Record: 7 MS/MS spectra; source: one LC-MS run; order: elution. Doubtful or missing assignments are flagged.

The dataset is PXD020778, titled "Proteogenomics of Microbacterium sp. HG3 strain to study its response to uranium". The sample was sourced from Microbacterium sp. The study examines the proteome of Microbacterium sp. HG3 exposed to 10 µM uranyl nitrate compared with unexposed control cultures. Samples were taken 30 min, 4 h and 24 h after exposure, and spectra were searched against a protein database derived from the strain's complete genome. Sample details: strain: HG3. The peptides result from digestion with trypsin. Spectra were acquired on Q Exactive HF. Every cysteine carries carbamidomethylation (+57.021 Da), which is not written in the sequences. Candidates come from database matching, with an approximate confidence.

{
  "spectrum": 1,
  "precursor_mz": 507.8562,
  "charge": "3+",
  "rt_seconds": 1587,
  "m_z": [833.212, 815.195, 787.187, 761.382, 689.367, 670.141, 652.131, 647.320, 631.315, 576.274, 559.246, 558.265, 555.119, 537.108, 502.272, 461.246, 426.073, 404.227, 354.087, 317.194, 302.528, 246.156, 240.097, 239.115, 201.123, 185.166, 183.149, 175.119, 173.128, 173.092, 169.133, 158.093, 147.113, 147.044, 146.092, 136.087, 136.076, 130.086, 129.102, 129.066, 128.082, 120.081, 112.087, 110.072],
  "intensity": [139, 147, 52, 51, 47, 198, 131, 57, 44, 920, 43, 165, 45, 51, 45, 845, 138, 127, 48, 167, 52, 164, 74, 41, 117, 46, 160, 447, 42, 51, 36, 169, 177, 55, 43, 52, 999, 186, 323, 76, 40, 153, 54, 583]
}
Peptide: no reliable match

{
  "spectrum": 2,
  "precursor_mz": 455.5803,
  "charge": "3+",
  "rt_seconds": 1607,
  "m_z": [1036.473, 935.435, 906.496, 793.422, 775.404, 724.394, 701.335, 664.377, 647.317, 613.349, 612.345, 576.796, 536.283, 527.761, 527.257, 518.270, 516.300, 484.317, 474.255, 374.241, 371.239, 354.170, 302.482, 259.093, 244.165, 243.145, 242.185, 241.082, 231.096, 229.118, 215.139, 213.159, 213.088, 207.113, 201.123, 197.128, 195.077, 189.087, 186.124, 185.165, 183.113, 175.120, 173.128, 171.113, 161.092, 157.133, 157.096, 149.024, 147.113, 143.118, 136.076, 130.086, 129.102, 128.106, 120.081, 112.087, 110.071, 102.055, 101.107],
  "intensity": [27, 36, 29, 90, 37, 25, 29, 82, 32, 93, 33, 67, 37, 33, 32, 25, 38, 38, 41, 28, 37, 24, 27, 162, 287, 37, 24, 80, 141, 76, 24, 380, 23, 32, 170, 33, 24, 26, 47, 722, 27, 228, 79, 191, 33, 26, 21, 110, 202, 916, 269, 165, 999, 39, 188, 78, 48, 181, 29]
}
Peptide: VLVTSFSDANRR
Estimated probability: 65%
Not ruled out: something unlisted (confidence 35%)
Ion assignments: 175.120 y1, 516.300 y4, 527.257 y9^2, 576.796 y10^2, 213.159 b2, 701.335 y6-NH3, 935.435 y8-NH3, 1036.473 y9-NH3, 185.165 a2, 112.087 immonium R-NH3, 120.081 immonium F, 527.761 y9^2 M+1

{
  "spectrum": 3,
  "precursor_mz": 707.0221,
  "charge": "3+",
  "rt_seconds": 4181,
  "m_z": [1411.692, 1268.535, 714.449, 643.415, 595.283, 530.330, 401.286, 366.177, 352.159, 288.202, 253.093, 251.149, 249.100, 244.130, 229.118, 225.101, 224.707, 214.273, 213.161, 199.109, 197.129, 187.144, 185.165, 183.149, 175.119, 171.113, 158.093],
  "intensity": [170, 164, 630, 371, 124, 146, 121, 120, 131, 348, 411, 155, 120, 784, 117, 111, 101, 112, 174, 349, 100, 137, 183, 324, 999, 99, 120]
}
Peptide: none found

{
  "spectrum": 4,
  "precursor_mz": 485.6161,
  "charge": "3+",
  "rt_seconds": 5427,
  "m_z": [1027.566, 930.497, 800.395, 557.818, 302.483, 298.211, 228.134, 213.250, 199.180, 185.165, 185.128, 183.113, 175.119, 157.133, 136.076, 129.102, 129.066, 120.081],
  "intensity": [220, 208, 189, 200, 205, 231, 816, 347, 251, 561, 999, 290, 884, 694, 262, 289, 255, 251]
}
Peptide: AGVLALLEDLRER
Estimated probability: 90%
Molecular formula: C63H111N19O20 | Precursor mass error: +0.8 ppm | Matched intensity: 39% | Bond coverage: 5 of 12
Ion assignments: 175.119 y1, 930.497 y7, 557.818 y9^2, 129.066 b2, 228.134 b3, 800.395 y6-NH3, 298.211 LAL internal

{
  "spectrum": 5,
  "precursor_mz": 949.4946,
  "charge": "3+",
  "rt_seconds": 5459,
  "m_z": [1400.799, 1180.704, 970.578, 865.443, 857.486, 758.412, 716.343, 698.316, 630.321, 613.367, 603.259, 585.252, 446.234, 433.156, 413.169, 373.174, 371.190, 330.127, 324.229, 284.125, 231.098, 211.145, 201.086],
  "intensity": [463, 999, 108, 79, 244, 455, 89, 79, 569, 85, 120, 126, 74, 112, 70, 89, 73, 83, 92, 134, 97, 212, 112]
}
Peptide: no peptide assigned
Part of the spectrum fits: GLSDTEIAEEAETVGYPLLVKPSAGGGGK (3+, m/z 949.16): 373.174 b4, 446.234 y6, 603.259 b6, 630.321 y8, 716.343 b7, 758.412 y9, 857.486 y10, 1180.704 y13, 1400.799 y15

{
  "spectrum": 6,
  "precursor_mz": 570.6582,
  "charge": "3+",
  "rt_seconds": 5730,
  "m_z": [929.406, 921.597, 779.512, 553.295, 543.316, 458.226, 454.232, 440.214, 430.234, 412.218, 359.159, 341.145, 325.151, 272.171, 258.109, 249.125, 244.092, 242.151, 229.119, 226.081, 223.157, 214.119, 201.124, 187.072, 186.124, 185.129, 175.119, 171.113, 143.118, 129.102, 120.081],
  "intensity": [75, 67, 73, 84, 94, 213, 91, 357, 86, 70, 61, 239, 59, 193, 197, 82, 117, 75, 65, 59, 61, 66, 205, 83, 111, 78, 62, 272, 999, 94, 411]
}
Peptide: no confident match

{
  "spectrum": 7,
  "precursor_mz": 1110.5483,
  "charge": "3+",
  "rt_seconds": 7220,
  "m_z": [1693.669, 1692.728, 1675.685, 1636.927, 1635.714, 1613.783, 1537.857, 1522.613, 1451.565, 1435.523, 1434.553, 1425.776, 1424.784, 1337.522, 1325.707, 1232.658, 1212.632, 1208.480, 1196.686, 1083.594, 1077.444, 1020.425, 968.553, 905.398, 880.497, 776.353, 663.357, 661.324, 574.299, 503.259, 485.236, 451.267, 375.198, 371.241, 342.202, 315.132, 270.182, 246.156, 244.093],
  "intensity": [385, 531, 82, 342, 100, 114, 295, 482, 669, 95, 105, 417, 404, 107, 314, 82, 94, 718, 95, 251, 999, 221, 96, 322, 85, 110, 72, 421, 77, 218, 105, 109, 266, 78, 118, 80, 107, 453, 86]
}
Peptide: ITGIAQRLDDLEVLVGLANEMGDEDSAQEAR picked at isotope +1
Estimated probability: 90%
Molecular formula: C138H230N40O53S | Matched intensity: 88% | Bond coverage: 20 of 30
Ion assignments: 246.156 y2, 375.198 y3, 503.259 y4, 574.299 y5, 661.324 y6, 776.353 y7, 905.398 y8, 1020.425 y9, 1077.444 y10, 1208.480 y11, 1337.522 y12, 1451.565 y13, 1522.613 y14, 1635.714 y15, 1692.728 y16, 968.553 b9, 1083.594 b10, 1325.707 b12, 663.357 b12^2, 1424.784 b13, 1537.857 b14, 1636.927 b15, 1212.632 b23^2, 1434.553 y13-NH3, 1675.685 y16-NH3, 244.093 NE internal, 270.182 LVG internal, 315.132 ANE internal, 342.202 LEV internal, 1425.776 b13 M+1